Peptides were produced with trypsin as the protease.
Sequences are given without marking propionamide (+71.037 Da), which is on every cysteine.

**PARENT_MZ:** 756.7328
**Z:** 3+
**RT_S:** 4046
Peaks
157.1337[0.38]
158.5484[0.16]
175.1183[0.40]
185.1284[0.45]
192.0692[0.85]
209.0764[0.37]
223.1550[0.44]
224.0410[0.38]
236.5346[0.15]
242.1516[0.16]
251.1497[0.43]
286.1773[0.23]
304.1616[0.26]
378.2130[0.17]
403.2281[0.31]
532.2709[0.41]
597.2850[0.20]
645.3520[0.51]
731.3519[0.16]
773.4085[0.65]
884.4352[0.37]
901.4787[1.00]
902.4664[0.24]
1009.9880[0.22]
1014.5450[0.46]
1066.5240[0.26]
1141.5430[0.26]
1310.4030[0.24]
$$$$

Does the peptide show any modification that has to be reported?
No modification to report.

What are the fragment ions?
  175.1183 y1
  304.1616 y2
  403.2281 y3
  532.2709 y4
  645.3520 y5
  773.4085 y6
  901.4787 y7
  1014.5450 y8
  185.1284 b2
  286.1773 b3
  1141.5430 b11
  378.2130 y6-H2O^2+
  884.4352 y7-NH3
  1066.5240 b10-H2O
  157.1337 a2
  597.2850 internal PLQEE

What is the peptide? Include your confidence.
ALTPLQEEMAGLLQQIEVER
Posterior probability: 99%
Alternatives: n/a

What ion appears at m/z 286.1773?
m/z 286.1773: b3, the first 3 residues (ALT), charge 1+.

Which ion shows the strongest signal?
Peak m/z 901.4787 -> y7: the last 7 residues (QQIEVER), charge 1+.

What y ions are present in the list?
y1, y2, y3, y4, y5, y6, y7 and y8.

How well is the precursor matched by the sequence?
The mass error is -2.9 ppm, as the calculated m/z is 756.7350.